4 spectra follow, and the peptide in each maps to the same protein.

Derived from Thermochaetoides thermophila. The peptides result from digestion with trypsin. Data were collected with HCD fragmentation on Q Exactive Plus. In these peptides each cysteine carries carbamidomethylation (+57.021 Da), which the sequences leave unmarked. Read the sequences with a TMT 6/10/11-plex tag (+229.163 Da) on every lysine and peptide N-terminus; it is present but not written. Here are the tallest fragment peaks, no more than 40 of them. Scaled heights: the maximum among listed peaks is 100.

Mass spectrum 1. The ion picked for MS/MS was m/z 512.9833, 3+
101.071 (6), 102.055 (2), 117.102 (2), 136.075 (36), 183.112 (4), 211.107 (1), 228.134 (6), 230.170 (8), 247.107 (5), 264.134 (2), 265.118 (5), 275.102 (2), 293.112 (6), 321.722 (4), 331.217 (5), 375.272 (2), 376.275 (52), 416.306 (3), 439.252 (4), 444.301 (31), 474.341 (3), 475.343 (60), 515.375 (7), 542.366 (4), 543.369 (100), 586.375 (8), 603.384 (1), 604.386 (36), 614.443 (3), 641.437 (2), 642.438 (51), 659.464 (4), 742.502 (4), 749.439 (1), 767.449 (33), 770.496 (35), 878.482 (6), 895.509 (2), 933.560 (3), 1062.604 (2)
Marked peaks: y1 376.275 | y2 475.343 | y3 604.386 | y4 767.449 | y5 895.509 | b1 331.217 | b2 444.301 | b3 543.369 | b4 642.438 | b5 770.496 | b6 933.560 | b7 1062.604 | y3-H2O 586.375 | y4-H2O 749.439 | y5-NH3 878.482 | y5-H2O^2+ 439.252 | a2 416.306 | a3 515.375 | a4 614.443 | a5 742.502 | int. VQ 228.134 | int. YE-CO 265.118 | int. YE-H2O 275.102 | int. YE 293.112 | imm(Q) 101.071 | imm(E) 102.055 | imm(Y) 136.075 | whole tag 230.170
Sequence: TLVVQYEVK, 99%

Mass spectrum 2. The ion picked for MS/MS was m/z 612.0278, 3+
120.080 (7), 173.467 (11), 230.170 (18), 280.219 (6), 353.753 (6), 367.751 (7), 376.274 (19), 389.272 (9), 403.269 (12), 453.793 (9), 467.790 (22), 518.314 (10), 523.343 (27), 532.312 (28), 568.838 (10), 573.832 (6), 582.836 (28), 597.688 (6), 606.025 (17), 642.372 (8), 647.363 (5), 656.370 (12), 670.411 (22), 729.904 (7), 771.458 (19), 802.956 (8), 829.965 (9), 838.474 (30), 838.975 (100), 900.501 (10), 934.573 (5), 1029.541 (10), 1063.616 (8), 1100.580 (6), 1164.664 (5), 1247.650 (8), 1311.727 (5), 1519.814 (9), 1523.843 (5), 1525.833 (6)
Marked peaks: y1 376.274 | y2 523.343 | y3 670.411 | y4 771.458 | y5 900.501 | y6 1029.541 | y7 1100.580 | y8 1247.650 | b2^2+ 367.751 | b3^2+ 403.269 | b4 934.573 | b4^2+ 467.790 | b5 1063.616 | b5^2+ 532.312 | b6 1164.664 | b6^2+ 582.836 | b7 1311.727 | b7^2+ 656.370 | b8^2+ 729.904 | b6-H2O^2+ 573.832 | b7-H2O^2+ 647.363 | precursor-H2O^3+ 606.025 | imm(F) 120.080 | whole tag 230.170
Sequence: KFAEETFFK, 99%

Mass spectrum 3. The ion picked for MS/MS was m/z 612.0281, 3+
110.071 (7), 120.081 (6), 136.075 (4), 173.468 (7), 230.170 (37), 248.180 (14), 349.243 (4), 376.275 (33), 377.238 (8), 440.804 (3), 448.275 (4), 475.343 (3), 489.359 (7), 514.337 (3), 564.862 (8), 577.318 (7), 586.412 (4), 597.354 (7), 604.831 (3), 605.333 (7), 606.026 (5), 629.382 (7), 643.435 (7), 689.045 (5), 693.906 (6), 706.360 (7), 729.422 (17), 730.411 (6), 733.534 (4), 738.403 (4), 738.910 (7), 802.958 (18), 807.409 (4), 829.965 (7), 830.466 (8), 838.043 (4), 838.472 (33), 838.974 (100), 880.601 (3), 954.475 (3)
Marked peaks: y1 376.275 | y2 733.534 | y3 880.601 | y3^2+ 440.804 | y4^2+ 514.337 | y5^2+ 564.862 | y6^2+ 629.382 | y7^2+ 693.906 | y8^2+ 729.422 | b1 377.238 | b2 448.275 | b3 577.318 | b4 706.360 | b5 807.409 | b6 954.475 | a1 349.243 | precursor-H2O^3+ 606.026 | imm(F) 120.081 | whole tag 230.170
Sequence: FAEETFFKK, 99%

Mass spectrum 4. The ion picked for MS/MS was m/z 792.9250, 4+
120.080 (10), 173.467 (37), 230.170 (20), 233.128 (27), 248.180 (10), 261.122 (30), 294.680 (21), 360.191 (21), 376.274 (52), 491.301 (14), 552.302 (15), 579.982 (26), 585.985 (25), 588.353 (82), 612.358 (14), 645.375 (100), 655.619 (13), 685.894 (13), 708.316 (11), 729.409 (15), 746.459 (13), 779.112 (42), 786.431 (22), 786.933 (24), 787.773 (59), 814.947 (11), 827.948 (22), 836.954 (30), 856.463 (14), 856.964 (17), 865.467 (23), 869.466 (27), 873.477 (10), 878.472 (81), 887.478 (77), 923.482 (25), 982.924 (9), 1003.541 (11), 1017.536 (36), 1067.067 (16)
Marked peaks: y1 376.274 | y2 491.301 | y3 588.353 | y3^2+ 294.680 | y4 645.375 | y6 923.482 | b6^2+ 612.358 | b7^2+ 685.894 | b8^2+ 729.409 | b9^2+ 786.431 | b10^2+ 836.954 | b11^2+ 887.478 | b13^2+ 1017.536 | b14^2+ 1067.067 | b10-H2O^2+ 827.948 | b11-H2O^2+ 878.472 | int. PY-CO 233.128 | int. PY 261.122 | int. PYV 360.191 | imm(F) 120.080 | whole tag 230.170 | b9^2+ iso1 786.933
Sequence: KLHQEEFSNTTPYVIMFGPDK, 99%

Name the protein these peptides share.
Calnexin-like protein (CTHT_0053590, G0SBH4, Chaetomium thermophilum).

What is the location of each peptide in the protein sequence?
TLVVQYEVK (138-146), KLHQEEFSNTTPYVIMFGPDK (166-186), KFAEETFFK (438-446), FAEETFFKK (439-447).

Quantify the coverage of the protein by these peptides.
40 of the 575 residues, or 7%.